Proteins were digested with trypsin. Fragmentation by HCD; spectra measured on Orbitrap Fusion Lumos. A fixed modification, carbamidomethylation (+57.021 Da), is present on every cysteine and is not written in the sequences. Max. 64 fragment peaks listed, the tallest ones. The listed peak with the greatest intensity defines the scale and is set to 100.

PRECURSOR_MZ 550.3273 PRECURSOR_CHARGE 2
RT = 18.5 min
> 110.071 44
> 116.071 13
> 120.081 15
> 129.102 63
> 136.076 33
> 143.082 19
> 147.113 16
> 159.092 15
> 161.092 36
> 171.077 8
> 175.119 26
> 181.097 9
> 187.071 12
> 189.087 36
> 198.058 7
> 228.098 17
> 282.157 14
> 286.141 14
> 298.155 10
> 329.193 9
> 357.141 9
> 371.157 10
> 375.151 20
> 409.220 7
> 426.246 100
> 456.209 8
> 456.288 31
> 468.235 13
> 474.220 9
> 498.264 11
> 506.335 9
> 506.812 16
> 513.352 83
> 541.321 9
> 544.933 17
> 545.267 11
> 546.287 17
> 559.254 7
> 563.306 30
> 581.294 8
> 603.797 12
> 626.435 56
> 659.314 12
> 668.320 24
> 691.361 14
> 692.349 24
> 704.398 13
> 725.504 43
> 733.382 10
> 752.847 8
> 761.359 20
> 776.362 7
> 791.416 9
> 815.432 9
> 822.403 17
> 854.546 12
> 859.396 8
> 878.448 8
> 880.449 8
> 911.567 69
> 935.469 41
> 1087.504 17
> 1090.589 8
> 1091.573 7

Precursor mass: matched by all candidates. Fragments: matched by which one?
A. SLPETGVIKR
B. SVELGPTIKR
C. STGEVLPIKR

STGEVLPIKR, candidate C.

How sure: almost certain, 99%
Fragment matches:
- y4, 513.352
- y8, 911.567
- y5, 626.435
- y6, 725.504
- b2, 189.087
- a2, 161.092
- y8^2, 456.288
- y1, 175.119
- b4, 375.151
- b3-H2O, 228.098
- y9^2, 506.812
- internal GEV, 286.141
- y7, 854.546
- prec-H2O^2, 541.321
- b5, 474.220
- b4-H2O, 357.141
- b2-H2O, 171.077
- b5-H2O, 456.209